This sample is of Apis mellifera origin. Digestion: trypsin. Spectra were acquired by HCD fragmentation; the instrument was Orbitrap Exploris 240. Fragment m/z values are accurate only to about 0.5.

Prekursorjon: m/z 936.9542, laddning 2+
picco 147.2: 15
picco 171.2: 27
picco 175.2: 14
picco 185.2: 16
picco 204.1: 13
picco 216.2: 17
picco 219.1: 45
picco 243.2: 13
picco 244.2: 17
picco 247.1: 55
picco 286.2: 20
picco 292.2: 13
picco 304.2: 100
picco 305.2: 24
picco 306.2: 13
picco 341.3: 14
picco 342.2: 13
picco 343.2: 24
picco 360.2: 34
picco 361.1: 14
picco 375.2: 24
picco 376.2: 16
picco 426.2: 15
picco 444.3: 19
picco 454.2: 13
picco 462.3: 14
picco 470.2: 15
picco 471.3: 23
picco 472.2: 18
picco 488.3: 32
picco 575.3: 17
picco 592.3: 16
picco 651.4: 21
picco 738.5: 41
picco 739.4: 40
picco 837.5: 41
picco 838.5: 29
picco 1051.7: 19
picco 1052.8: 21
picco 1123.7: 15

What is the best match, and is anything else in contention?
DMGASSTTATIVSYQNVK
Reliability: 0.99

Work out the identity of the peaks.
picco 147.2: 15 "y1"
picco 171.2: 27 "none"
picco 175.2: 14 "none"
picco 185.2: 16 "none"
picco 204.1: 13 "none"
picco 216.2: 17 "none"
picco 219.1: 45 "a2"
picco 243.2: 13 "none"
picco 244.2: 17 "none"
picco 247.1: 55 "b2"
picco 286.2: 20 "b3-H2O"
picco 292.2: 13 "none"
picco 304.2: 100 "b3"
picco 305.2: 24 "none"
picco 306.2: 13 "none"
picco 341.3: 14 "none"
picco 342.2: 13 "none"
picco 343.2: 24 "y3-NH3"
picco 360.2: 34 "y3"
picco 361.1: 14 "none"
picco 375.2: 24 "b4"
picco 376.2: 16 "none"
picco 426.2: 15 "none"
picco 444.3: 19 "b5-H2O"
picco 454.2: 13 "none"
picco 462.3: 14 "b5"
picco 470.2: 15 "none"
picco 471.3: 23 "y4-NH3"
picco 472.2: 18 "none"
picco 488.3: 32 "y4"
picco 575.3: 17 "none"
picco 592.3: 16 "none"
picco 651.4: 21 "y5"
picco 738.5: 41 "y6"
picco 739.4: 40 "none"
picco 837.5: 41 "y7"
picco 838.5: 29 "y7 M+1"
picco 1051.7: 19 "y9"
picco 1052.8: 21 "none"
picco 1123.7: 15 "none"

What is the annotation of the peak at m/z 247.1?
The peak at m/z 247.1 is b2: the first 2 residues (DM), charge 1+.